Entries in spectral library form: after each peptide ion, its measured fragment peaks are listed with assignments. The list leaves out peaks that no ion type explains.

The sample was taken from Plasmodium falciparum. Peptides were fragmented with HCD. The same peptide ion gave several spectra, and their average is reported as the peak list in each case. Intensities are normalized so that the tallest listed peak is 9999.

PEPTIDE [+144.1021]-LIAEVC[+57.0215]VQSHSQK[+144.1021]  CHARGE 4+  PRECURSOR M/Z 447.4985
858.457 571 y6; 841.432 765 y6-NH3; 730.398 2629 y5; 670.427 745 b5; 643.366 2118 y4; 625.355 522 y4-H2O; 571.359 8080 b4; 559.282 592 y8++;
543.364 1351 a4; 506.306 9999 y3; 488.296 843 y3-H2O; 479.266 1128 y7++; 442.315 8720 b3; 429.732 654 y6++; 421.220 2707 y6-NH3++; 420.727 2281 y6-H2O++;
419.274 2291 y2; 414.320 782 a3; 402.247 2954 y2-NH3; 401.264 1296 y2-H2O; 388.166 704 C[+57.0215]VQ internal; 371.278 6327 b2; 365.702 1612 y5++; 356.697 957 y5-H2O++;
353.157 518 QSH internal; 343.283 959 a2; 335.147 539 QSH-H2O internal; 322.186 3122 y4++; 313.181 1774 y4-H2O++; 291.215 6625 y1; 260.106 2563 VC[+57.0215] internal; 258.193 8578 b1;
232.111 9047 VC[+57.0215]-CO internal; 230.198 2683 a1; 228.134 1009 VQ internal; 225.098 3369 SH internal; 216.098 531 QS internal; 207.088 476 SH-H2O internal; 198.087 1037 QS-H2O internal; 197.103 1003 SH-CO internal;
145.109 6952 tag ion; 133.043 6147 Imm-C(cam); 110.071 4748 Imm-H
Posterior probability: 99%

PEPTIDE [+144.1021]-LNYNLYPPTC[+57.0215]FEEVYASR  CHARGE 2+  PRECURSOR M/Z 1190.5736
1618.728 1030 y13; 1455.660 9999 y12; 1438.642 758 y12-NH3; 1437.645 530 y12-H2O; 1358.600 1238 y11; 1261.558 448 y10; 1000.475 564 y8; 925.495 1188 b6;
908.465 479 b6-NH3; 897.505 848 a6; 762.429 7763 b5; 734.435 1861 a5; 732.303 456 PPTC[+57.0215]FE internal; 728.334 924 y12++; 724.364 930 y6; 632.320 519 b4-NH3;
595.322 1313 y5; 507.307 2612 a3; 496.252 1172 y4; 392.157 457 NYN internal; 372.238 2106 b2; 333.190 426 y3; 278.114 567 NY internal; 258.194 1478 b1;
230.199 893 a1; 228.135 671 NL internal; 175.120 1688 y1; 145.109 2044 tag ion; 136.076 788 Imm-Y
Posterior probability: 99%

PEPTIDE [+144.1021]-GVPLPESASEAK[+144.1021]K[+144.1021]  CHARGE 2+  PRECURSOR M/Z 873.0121
1235.698 732 y9 13C; 1234.677 940 y9; 1008.594 1116 y7; 864.003 932 p-H2O++; 850.521 1805 y5; 763.492 758 y4; 722.915 6086 y11++; 634.444 3116 y3;
617.846 9999 y9++; 563.412 1812 y2; 511.336 7887 b4; 504.803 748 y7++; 483.340 2657 a4; 301.197 2338 b2; 291.214 3176 y1; 273.203 3095 a2;
202.130 6732 b1; 174.135 3312 a1
Posterior probability: 99%